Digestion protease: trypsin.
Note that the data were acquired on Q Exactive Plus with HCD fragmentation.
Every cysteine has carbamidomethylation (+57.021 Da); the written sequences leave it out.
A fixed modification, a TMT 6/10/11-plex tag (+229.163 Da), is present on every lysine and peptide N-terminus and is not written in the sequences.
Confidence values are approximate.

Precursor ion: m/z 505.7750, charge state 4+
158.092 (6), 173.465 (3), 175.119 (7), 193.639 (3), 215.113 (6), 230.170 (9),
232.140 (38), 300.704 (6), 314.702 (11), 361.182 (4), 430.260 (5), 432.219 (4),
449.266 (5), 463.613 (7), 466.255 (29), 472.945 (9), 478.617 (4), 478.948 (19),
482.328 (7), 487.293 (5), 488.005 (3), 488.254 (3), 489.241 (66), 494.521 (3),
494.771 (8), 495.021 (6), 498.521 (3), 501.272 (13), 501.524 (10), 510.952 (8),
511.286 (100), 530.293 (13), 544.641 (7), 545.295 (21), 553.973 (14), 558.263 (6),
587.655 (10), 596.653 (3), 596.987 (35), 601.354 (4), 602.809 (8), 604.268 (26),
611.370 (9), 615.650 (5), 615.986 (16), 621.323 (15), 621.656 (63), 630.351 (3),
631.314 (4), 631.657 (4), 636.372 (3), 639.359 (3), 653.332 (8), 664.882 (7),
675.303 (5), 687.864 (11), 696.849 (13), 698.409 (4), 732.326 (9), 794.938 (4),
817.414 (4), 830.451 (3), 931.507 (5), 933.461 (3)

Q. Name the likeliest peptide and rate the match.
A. RIESTDKGAN[Deamidated]GAEGR
Reliability: very strong

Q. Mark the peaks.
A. y1-NH3 (158.092), y1 (175.119), b1++ (193.639), y2-NH3 (215.113), whole tag (230.170), y2 (232.140), b3++ (314.702), y3 (361.182), b7+++ (430.260), y4 (432.219), b8+++ (449.266), b6++ (466.255), b9+++ (472.945), b2-NH3 (482.328), y5 (489.241), parent-H2O++++ (501.272), parent-NH3++++ (501.524), b10+++ (511.286), b11+++ (530.293), y9++ (545.295), b12+++ (553.973), b13+++ (596.987), DKGA internal (601.354), y10++ (602.809), y6 (604.268), b3-NH3 (611.370), b7-NH3++ (636.372), y11++ (653.332), b8-NH3++ (664.882), y7 (675.303), y12++ (696.849), b4-NH3 (698.409), y8 (732.326), b11++ (794.938), b12++ (830.451), b6 (931.507)

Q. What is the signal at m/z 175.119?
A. At m/z 175.119 the ion is y1, which denotes the last residue (R), charge 1+.

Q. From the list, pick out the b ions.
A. b1, b3, b6, b7, b8, b9, b10, b11, b12 and b13.

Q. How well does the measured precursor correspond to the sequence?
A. theoretical_mz=505.7760; error=-2.1 ppm.